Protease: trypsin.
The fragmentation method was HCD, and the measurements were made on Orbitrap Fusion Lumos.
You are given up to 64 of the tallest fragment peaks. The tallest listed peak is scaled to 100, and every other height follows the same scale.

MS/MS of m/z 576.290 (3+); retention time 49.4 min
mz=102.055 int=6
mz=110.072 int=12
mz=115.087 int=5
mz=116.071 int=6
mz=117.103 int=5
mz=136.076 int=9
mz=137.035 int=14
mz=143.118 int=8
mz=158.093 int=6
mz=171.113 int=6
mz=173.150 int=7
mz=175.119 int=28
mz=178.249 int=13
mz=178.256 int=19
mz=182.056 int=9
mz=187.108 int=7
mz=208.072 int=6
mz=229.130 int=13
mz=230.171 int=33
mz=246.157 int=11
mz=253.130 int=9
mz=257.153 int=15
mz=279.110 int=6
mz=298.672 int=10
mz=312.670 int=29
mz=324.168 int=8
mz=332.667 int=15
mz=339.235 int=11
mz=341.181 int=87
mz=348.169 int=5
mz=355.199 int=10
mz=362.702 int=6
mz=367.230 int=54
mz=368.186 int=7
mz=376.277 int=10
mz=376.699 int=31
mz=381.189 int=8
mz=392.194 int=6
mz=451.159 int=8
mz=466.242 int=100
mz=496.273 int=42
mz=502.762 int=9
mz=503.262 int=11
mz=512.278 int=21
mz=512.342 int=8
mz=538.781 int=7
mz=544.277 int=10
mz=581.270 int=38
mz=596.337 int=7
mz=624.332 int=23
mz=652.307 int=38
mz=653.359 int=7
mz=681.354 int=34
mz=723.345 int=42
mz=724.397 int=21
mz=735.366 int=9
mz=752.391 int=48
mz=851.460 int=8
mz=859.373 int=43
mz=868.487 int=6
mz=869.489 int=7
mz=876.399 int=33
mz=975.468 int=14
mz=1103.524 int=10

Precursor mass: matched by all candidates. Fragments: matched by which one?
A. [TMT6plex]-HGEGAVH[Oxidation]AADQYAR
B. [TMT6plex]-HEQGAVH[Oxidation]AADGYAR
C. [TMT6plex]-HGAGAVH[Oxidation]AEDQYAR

B, which is [TMT6plex]-HEQGAVH[Oxidation]AADGYAR. b and y ions matched: 8 for A, 19 for B and 4 for C.

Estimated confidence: 0.90
Fragment matches:
* 102.06 = E immonium
* 110.07 = H immonium
* 136.08 = Y immonium
* 143.12 = AV-28 internal
* 158.09 = y1-17
* 171.11 = AV internal
* 175.12 = y1
* 229.13 = y2-17
* 230.17 = tag ion
* 246.16 = y2
* 253.13 = VH[Oxidation] internal
* 312.67 = b3^2+
* 324.17 = AVH[Oxidation] internal
* 332.67 = b4-17^2+
* 339.24 = a1
* 341.18 = b4^2+
* 367.23 = b1
* 368.19 = b5-17^2+
* 376.70 = b5^2+
* 381.19 = GAVH[Oxidation] internal
* 392.19 = y3-17
* 466.24 = y4
* 496.27 = b2
* 502.76 = b7^2+
* 503.26 = b7^2+ 13C
* 581.27 = y5
* 596.34 = a3
* 624.33 = b3
* 652.31 = y6
* 653.36 = a4
* 681.35 = b4
* 723.35 = y7
* 724.40 = a5
* 735.37 = b5-17
* 752.39 = b5
* 851.46 = b6
* 859.37 = y8-17
* 876.40 = y8
* 975.47 = y9
* 1103.52 = y11